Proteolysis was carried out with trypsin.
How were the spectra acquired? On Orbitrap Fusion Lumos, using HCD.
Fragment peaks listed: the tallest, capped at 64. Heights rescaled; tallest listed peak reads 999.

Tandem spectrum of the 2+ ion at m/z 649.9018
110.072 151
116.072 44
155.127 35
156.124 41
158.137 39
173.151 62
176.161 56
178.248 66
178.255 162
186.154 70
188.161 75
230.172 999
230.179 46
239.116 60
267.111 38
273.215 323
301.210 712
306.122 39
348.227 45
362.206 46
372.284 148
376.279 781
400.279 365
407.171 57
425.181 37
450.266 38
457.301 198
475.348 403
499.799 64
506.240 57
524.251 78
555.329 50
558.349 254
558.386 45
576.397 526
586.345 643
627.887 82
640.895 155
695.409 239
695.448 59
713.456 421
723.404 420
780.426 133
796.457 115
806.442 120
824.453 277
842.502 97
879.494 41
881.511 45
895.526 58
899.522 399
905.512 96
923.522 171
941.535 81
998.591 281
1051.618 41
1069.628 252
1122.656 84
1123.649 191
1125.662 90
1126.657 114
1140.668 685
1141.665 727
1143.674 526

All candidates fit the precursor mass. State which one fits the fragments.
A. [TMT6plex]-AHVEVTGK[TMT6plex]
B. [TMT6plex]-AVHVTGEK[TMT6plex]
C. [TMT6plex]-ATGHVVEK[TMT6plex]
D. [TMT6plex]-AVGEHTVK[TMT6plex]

Chosen: D ([TMT6plex]-AVGEHTVK[TMT6plex]). How many b and y ions does each candidate match? 5 for A, 8 for B, 6 for C and 17 for D.

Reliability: secure
Annotated peaks: 230.172 = intact tag | 376.279 = y1 | 301.210 = b1 | 586.345 = b4 | 576.397 = y3 | 713.456 = y4 | 723.404 = b5 | 475.348 = y2 | 899.522 = y6 | 400.279 = b2 | 273.215 = a1 | 998.591 = y7 | 824.453 = b6 | 558.349 = a4 | 695.409 = a5 | 457.301 = b3 | 923.522 = b7 | 640.895 = precursor-H2O 2+ | 110.072 = H immonium | 372.284 = a2 | 806.442 = b6-H2O | 796.457 = a6 | 842.502 = y5 | 905.512 = b7-H2O | 499.799 = y7 2+ | 239.116 = internal HT | 695.448 = y4-H2O | 895.526 = a7 | 362.206 = b5 2+ | 558.386 = y3-H2O | 348.227 = y4-H2O 2+ | 881.511 = y6-H2O | 267.111 = internal EH | 450.266 = y6 2+ | 425.181 = internal GEHT